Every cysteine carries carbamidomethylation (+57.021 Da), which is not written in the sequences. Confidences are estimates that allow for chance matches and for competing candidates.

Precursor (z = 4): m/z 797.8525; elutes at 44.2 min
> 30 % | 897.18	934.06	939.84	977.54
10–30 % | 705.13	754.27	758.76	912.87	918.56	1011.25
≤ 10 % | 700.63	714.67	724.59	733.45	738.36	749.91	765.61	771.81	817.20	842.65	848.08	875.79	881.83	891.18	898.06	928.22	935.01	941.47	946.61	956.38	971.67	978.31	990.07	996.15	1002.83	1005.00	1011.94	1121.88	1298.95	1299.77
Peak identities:
y8	941.47
y14^2	881.83
y22^3	897.18
y23^3	939.84
y24^3	977.54
y25^3	1011.25
b13-18^2	705.13
Rank 1: SATIQM[+15.9949]NNATHLQERDEEYGYECLDGK 0.98
PTMs: oxidation on M6
Calculated mass: 3187.3823 Da
Matched intensity: 41%
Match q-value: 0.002
Precursor neutral mass: 3187.381 Da
Stretches of unproven order: S1-A2, M6-Q13, E14-Y19, G20-K27

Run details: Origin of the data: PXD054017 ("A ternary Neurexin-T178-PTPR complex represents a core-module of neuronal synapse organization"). Species listed for the study: Mus musculus and Rattus norvegicus. The sample: material: brain membrane fraction; treatment: affinity purification with anti-GBRA1; method: Orbitrap Elite, CID top10. enzyme=trypsin. Fragments were measured at unit resolution, so match them within 0.5 m/z.